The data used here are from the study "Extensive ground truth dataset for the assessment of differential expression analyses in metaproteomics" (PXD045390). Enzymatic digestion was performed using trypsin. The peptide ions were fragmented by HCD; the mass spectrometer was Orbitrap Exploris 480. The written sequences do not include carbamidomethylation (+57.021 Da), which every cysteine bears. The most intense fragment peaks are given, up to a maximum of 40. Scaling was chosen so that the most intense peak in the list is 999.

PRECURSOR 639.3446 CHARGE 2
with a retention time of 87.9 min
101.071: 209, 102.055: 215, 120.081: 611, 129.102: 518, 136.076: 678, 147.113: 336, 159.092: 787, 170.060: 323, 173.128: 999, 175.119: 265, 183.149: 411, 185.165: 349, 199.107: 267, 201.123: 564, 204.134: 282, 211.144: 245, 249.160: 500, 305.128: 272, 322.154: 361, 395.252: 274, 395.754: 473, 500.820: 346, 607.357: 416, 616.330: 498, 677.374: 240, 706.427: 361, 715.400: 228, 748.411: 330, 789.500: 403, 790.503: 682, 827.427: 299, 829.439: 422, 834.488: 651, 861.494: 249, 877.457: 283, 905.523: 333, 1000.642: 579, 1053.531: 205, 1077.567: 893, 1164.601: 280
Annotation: 173.13 (a2) | 1077.57 (y11) | 834.49 (y8) | 120.08 (F immonium) | 201.12 (b2) | 607.36 (y5) | 706.43 (y6) | 905.52 (y9) | 1164.60 (y12) | 175.12 (y1)
Matches:
1) LSGDAGAVFATIR	high
Modifications: none
Calculated mass: 1276.6776 Da
Error: -2.3 ppm
Intensity explained: 32%
Backbone bonds with an ion: 7 of 12
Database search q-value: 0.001
Stretches of unproven order: G3-D4, G6-A7, F9-I12